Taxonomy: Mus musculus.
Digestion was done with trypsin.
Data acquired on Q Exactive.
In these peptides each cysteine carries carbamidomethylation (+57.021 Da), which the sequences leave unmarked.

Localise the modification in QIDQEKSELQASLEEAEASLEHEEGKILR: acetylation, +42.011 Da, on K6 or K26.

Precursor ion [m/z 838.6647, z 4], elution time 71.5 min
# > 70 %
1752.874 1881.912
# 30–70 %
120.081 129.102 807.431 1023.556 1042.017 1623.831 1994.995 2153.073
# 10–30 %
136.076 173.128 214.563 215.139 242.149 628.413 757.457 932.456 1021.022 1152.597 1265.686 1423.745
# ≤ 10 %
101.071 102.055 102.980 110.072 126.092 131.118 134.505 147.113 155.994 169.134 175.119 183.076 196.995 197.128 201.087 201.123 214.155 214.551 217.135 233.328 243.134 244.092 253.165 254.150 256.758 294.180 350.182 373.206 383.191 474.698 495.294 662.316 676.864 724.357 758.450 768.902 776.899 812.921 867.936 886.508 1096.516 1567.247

The location is K26: QIDQEKSELQASLEEAEASLEHEEGK(ac)ILR. Fits K26, not K6: y14 at 1623.831, y15 at 1752.874 and y16 at 1881.912.

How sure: 0.99
Matched peaks:
* 101.07 = a1
* 102.06 = Imm-E
* 110.07 = Imm-H
* 126.09 = Imm-K(ac)-17
* 173.13 = internal SL-28
* 175.12 = y1
* 183.08 = internal EA-18
* 201.09 = internal EA
* 201.12 = internal SL
* 214.16 = a2
* 215.14 = internal EL-28
* 242.15 = b2
* 243.13 = internal EL
* 244.09 = internal DQ
* 628.41 = y5
* 676.86 = y11(2+)
* 724.36 = b6-18
* 757.46 = y6
* 776.90 = y13(2+)
* 867.94 = y15-18(2+)
* 932.46 = y16-18(2+)
* 1023.56 = y8
* 1152.60 = y9
* 1265.69 = y10
* 1423.75 = y12
* 1623.83 = y14
* 1752.87 = y15
* 1881.91 = y16
* 1995.00 = y17
* 2153.07 = y19